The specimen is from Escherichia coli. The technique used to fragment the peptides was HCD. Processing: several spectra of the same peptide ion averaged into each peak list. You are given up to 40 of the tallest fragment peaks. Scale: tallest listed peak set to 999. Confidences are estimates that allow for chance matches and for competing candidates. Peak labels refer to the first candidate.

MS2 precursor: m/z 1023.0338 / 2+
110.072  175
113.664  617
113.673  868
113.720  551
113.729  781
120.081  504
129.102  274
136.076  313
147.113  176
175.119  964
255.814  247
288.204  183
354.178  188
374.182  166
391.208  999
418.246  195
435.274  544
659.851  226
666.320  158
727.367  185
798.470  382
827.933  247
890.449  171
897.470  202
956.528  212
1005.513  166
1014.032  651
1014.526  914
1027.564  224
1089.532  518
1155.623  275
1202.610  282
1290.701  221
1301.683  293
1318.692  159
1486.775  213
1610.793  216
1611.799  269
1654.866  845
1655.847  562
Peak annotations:
mz,ion
175.119,y1 +R
288.204,y2 +L
435.274,y3 +F
727.367,y5 +YE
890.449,y6 +Y
1089.532,y8 +AQ
1202.610,y9 +I
1301.683,y10 +V
1486.775,y12 +GQ
1654.866,y14 +PA
827.933,y14(2+)
391.208,b3 +FSR
956.528,b9
1027.564,b10 +A
1155.623,b11 +Q
1318.692,b12 +Y
659.851,b12(2+)
1610.793,b14 +YE
418.246,y3-17
897.470,y15-17(2+)
374.182,b3-17
1290.701,a12
1014.032,p-18(2+)
1014.526,p-17(2+)
354.178,int. PAGQ
120.081,immonium F
136.076,immonium Y
1611.799,b14 M+1
1655.847,y14 M+1
Sequence: FSRPAGQVIAQYYEFLR (prob. 0.99)
Theoretical neutral mass: 2044.0530 Da | Order taken from the database: F1-R3, P4-A5, G6-Q7, Y13-E14